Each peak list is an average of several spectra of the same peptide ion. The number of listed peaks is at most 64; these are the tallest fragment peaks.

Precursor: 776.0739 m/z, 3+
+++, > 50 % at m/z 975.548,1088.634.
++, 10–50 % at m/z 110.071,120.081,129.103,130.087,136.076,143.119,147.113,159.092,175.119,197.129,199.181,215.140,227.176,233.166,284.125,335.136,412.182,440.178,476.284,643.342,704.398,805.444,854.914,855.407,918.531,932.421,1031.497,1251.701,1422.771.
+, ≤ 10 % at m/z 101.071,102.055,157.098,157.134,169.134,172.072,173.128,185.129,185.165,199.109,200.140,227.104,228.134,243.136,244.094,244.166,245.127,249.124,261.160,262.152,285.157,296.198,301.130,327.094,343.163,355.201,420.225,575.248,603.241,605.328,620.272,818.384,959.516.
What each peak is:
* 175.119 = y1 +R
* 262.152 = y2 +S
* 476.284 = y4 +TI
* 605.328 = y5 +E
* 704.398 = y6 +V
* 805.444 = y7 +T
* 918.531 = y8 +L
* 975.548 = y9 +G
* 1088.634 = y10 +L
* 1251.701 = y11 +Y
* 1422.771 = y13 +GN
* 215.140 = b2 +LT
* 245.127 = y2-NH3
* 197.129 = b2-H2O
* 285.157 = internal-IGN
* 335.136 = internal-GNY
* 343.163 = internal-GDIG
* 102.055 = E immonium
* 136.076 = Y immonium
Leading candidate: LTM(+15.99)TRGDIGNYLGLTVETISR
Assignment confidence: high
Not ruled out: nothing close
Molecular formula: C99H168N28O34S; Theoretical neutral mass: 2325.1998 Da; Protein: Fumarate and nitrate reduction regulatory protein (fnr, P0A9E5); Residues: 193-213; Species: Escherichia coli

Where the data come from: The sample was sourced from Escherichia coli. Fragmentation: HCD.